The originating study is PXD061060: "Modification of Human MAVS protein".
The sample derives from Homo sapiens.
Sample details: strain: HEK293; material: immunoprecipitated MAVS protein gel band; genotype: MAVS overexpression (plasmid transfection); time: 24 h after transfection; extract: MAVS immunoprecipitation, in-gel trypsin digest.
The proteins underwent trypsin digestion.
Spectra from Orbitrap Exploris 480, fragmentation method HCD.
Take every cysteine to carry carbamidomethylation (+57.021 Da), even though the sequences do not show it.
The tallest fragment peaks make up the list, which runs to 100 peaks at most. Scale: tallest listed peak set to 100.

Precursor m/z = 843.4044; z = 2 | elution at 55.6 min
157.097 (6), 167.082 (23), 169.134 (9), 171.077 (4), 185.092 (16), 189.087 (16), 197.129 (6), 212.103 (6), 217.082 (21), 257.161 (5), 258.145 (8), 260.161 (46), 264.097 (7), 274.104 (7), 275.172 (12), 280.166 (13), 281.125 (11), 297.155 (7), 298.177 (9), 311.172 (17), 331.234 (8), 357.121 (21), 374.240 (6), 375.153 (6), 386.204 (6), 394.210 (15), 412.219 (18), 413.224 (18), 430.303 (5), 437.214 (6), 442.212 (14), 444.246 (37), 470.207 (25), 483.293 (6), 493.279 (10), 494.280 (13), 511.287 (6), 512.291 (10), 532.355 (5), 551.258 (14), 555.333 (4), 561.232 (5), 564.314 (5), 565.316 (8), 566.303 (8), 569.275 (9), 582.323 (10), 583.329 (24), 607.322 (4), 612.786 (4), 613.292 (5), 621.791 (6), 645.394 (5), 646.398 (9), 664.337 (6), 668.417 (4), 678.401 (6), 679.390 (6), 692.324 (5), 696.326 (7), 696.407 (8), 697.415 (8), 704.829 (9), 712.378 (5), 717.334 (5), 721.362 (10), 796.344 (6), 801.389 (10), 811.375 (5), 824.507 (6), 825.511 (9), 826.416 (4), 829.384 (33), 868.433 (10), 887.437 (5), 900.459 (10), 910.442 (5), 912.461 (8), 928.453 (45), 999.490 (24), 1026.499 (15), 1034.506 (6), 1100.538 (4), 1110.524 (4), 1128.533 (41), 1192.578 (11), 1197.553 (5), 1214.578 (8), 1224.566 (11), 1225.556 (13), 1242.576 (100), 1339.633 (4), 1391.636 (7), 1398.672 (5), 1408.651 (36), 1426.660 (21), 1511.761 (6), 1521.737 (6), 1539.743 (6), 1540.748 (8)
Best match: SEGTFGIHVAENPSIQ (prob. 0.90)
Mods: none; Theoretical neutral mass: 1684.8057 Da; Bonds covered: 12 of 15; Taxon: Homo sapiens; Neutral mass: 1684.794 Da; Cleavage: one end was not made by the enzyme; Order taken from the database: S1-E2, F5-I7
Fragment annotation: 260.161 -> y(2) | 444.246 -> y(4) | 217.082 -> b(2) | 274.104 -> b(3) | 375.153 -> b(4) | 692.324 -> b(7) | 829.384 -> b(8) | 928.453 -> b(9) | 999.490 -> b(10) | 1128.533 -> b(11) | 1242.576 -> b(12) | 621.791 -> b(12)(2+) | 1339.633 -> b(13) | 1426.660 -> b(14) | 1539.743 -> b(15) | 561.232 -> b(6)-H2O | 811.375 -> b(8)-H2O | 910.442 -> b(9)-H2O | 1110.524 -> b(11)-H2O | 1224.566 -> b(12)-H2O | 1225.556 -> b(12)-NH3 | 612.786 -> b(12)-H2O(2+) | 1408.651 -> b(14)-H2O | 704.829 -> b(14)-H2O(2+) | 1521.737 -> b(15)-H2O | 189.087 -> a(2) | 801.389 -> a(8) | 900.459 -> a(9) | 1100.538 -> a(11) | 1214.578 -> a(12) | 1398.672 -> a(14) | 157.097 -> int PS-CO | 167.082 -> int PS-H2O | 185.092 -> int PS | 212.103 -> int NP | 280.166 -> int PSI-H2O | 298.177 -> int PSI | 412.219 -> int NPSI | 437.214 -> int HVAE | 613.292 -> b(12)-H2O(2+) iso1 | 1540.748 -> b(15) iso1